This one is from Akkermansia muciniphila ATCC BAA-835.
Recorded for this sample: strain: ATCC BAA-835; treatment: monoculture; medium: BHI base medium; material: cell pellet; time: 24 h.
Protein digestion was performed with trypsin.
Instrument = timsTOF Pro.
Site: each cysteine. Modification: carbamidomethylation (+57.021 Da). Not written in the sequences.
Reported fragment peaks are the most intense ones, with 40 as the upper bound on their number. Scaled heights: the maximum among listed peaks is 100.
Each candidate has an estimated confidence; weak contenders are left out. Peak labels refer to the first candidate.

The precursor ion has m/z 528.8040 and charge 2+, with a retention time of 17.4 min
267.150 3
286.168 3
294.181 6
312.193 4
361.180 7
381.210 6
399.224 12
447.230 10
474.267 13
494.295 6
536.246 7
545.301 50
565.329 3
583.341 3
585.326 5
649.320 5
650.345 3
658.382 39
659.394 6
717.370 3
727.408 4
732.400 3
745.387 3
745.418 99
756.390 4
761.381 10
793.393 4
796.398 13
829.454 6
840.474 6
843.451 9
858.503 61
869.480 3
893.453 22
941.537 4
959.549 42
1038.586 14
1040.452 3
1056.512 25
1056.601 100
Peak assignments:
mz,ion
294.181,b3-H2O
312.193,b3
361.180,y3
381.210,b4-H2O
399.224,b4
474.267,y4
494.295,b5-H2O
545.301,y5
565.329,b6-H2O
583.341,b6
658.382,y6
727.408,y7-H2O
745.418,y7
858.503,y8
941.537,y9-H2O
959.549,y9
1056.601,precursor
Best candidate: PTISLALGER
ID confidence: 99%
Next best: none close
Formula: C46H81N13O15
Calculated mass: 1055.5975 Da
Error: -3.8 ppm
Matched intensity: 73%
Observed mass: 1055.593 Da
Order not shown by the fragments: G8-R10